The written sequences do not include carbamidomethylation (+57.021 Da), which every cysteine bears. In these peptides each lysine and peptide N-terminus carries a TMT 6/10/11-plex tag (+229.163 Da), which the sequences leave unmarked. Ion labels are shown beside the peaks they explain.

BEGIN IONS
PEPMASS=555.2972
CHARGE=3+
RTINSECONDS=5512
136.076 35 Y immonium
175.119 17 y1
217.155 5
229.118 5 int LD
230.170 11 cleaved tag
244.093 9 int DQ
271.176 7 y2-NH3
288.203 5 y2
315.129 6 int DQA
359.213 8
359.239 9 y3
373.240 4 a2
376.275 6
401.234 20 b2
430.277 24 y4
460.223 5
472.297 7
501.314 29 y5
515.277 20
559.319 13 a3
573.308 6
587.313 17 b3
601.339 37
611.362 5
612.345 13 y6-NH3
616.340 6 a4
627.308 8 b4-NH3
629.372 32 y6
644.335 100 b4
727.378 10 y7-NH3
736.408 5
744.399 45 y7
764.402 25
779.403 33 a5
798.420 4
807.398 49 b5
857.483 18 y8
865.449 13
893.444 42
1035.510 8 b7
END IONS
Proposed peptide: GNWGYLDQAAALR
Confidence in the match: very strong
Alternatives: -
Mods: only the fixed ones; Organism: Mus musculus; Observed mass: 1662.870 Da; Stretches of unproven order: G1-N2

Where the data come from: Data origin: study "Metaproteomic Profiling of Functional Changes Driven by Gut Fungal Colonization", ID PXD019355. Source organism: Mus musculus. Jejunal tissue lysed by bead-beating, trypsin digested, TMT 6-plex labelled, C18 nanoLC 120 min gradient, Orbitrap Fusion Lumos with MS2 and MS3 (SPS) acquisition. Experimental condition: material: jejunal tissue. Cleavage enzyme: trypsin. Instrument: Orbitrap Fusion Lumos, HCD.